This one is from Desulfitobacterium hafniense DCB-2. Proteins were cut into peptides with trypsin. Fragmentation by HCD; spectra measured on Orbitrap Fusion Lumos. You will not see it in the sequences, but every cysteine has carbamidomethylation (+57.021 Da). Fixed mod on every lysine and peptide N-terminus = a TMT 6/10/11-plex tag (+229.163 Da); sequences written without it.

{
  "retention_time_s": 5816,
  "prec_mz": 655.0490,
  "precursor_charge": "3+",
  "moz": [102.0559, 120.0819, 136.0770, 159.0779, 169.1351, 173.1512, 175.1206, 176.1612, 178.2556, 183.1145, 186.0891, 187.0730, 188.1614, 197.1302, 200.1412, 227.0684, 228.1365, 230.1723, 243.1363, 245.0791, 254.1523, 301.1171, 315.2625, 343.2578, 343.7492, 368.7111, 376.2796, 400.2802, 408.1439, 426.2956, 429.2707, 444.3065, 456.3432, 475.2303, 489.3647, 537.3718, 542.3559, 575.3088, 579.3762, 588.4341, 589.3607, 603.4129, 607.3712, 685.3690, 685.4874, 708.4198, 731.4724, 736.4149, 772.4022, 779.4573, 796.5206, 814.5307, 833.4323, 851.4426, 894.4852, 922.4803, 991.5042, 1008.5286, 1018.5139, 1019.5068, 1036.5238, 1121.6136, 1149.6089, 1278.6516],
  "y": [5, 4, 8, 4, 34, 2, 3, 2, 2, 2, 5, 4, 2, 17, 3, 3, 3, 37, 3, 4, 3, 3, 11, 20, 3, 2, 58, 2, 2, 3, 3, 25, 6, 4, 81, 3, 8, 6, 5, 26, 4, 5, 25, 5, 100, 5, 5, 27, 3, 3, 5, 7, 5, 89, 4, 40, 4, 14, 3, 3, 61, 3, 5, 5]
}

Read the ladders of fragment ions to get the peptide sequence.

In neutral form, the 3+ precursor at m/z 655.0490 has a mass of 1962.125 Da.

Take water plus a proton (19.018) as the start and read the y series from the C-terminus:
y1 376.2796: +357.2618 = K(+229.16)
y2 489.3647: +113.0851 = L/I
y3 588.4341: +99.0694 = V
y4 685.4874: +97.0533 = P
y5 814.5307: +129.0433 = E
MH+ - last y ion: 1148.60 = an unassigned stretch

b series | from N-terminus | start H+ (1.007):
b1 343.2578: +342.2505 = L/I with the terminal +229.16
b2 444.3065: +101.0487 = T
b3 607.3712: +163.0647 = Y
b4 736.4149: +129.0437 = E
b5 851.4426: +115.0277 = D
b6 922.4803: +71.0377 = A
b7 1036.5238: +114.0435 = N
b8 1149.6089: +113.0851 = L/I
b9 1278.6516: +129.0427 = E

The spectrum is assigned to ITYEDANLEPVIK, calculated mass 1962.108 Da. These steps cannot tell L from I.

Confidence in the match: very high, 99%
Peak labels: 102.0559: imm E, 136.0770: imm Y, 159.0779: internal DA-CO, 169.1351: internal PV-CO, 186.0891: internal AN, 187.0730: internal DA, 197.1302: internal PV, 200.1412: internal NL-CO, 227.0684: internal ED-H2O, 228.1365: internal NL, 230.1723: whole tag, 243.1363: internal LE, 245.0791: internal ED, 301.1171: internal DAN, 315.2625: a1, 343.2578: b1, 376.2796: y1, 408.1439: internal YED, 426.2956: b2-H2O, 444.3065: b2, 489.3647: y2, 579.3762: a3, 588.4341: y3, 589.3607: b3-H2O, 607.3712: b3, 685.4874: y4, 708.4198: a4, 736.4149: b4, 796.5206: y5-H2O, 814.5307: y5, 833.4323: b5-H2O, 851.4426: b5, 894.4852: a6, 922.4803: b6, 1008.5286: a7, 1018.5139: b7-H2O, 1019.5068: b7-NH3, 1036.5238: b7, 1121.6136: a8, 1149.6089: b8, 1278.6516: b9